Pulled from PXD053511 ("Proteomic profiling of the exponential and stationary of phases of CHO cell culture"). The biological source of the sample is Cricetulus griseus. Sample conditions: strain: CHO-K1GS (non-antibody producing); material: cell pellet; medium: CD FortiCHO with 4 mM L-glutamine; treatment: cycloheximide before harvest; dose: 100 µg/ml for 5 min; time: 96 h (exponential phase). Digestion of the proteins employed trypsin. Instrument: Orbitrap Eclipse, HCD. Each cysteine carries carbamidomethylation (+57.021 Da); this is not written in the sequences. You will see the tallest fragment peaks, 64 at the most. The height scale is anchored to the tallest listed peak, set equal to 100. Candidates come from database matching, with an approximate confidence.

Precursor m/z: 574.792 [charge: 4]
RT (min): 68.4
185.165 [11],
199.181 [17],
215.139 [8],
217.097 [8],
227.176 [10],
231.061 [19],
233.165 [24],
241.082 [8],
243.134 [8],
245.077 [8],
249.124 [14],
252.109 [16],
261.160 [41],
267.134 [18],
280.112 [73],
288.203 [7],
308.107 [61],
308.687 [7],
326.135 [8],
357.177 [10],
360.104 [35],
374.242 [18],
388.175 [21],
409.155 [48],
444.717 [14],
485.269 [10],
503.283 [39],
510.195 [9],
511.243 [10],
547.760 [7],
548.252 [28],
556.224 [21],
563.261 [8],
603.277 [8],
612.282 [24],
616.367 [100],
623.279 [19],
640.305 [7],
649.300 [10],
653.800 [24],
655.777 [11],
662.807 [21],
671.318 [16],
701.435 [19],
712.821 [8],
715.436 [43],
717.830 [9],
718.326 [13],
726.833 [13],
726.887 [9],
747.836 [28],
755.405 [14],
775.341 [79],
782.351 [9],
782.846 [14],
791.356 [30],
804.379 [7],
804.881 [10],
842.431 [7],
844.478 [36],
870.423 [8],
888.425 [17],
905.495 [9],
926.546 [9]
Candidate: NHEELKVDEETQEVLENLK
Estimated confidence: 99%
Modifications: none; Chemical formula: C97H158N26O38; Intensity explained: 39%; Bond coverage: 11 of 18; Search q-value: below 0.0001; Observed mass: 2295.139 Da
Ions assigned: 252.109: b(2), 308.687: y(5)^2, 357.177: QEV internal, 374.242: y(3), 485.269: y(4)-H2O, 503.283: y(4), 510.195: b(4), 547.760: b(9)^2, 603.277: b(10)-H2O^2, 612.282: b(10)^2, 616.367: y(5), 623.279: b(5), 653.800: b(11)-H2O^2, 662.807: b(11)^2, 715.436: y(6), 717.830: b(12)-H2O^2, 718.326: b(12)-NH3^2, 726.833: b(12)^2, 782.351: b(13)-H2O^2, 782.846: b(13)-NH3^2, 791.356: b(13)^2, 844.478: y(7), 888.425: b(15)-H2O^2
Likely interfering peptide: KGVLFGVPGAFTPGCSK, 3+, precursor 574.64. Ions: 548.252: y(5), 649.300: y(6), 701.435: b(7), 926.546: b(10)